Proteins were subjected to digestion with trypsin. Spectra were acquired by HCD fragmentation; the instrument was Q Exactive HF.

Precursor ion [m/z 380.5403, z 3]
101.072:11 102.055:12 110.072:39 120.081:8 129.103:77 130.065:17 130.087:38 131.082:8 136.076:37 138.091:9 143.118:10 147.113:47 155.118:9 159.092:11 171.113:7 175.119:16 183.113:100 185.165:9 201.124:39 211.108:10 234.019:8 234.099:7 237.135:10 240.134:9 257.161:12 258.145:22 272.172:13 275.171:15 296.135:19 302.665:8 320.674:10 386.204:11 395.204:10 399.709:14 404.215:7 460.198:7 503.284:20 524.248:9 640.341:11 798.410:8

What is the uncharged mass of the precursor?
Neutral mass: 1138.599 Da; formula: (m/z − 1.00728) × 3.

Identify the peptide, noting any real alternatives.
EVLGTHVEQK
Confidence in the match: 99%

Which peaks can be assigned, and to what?
129.103  y1-H2O
147.113  y1
110.072  H immonium
201.124  a2
130.087  y1-NH3
258.145  y2-NH3
503.284  y4
296.135  internal GTH
275.171  y2
399.709  y7^2
257.161  y2-H2O
102.055  a1
386.204  y3-H2O
640.341  y5
101.072  Q immonium
395.204  internal GTHV
320.674  y5^2
211.108  b2-H2O
143.118  internal LG-CO
237.135  internal HV
138.091  y2^2
798.410  y7
171.113  internal LG
404.215  y3

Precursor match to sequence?
The calculated m/z is 380.5400, so the error is +0.7 ppm.

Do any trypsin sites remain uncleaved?
No missed cleavages.

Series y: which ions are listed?
y1, y2, y3, y4, y5 and y7.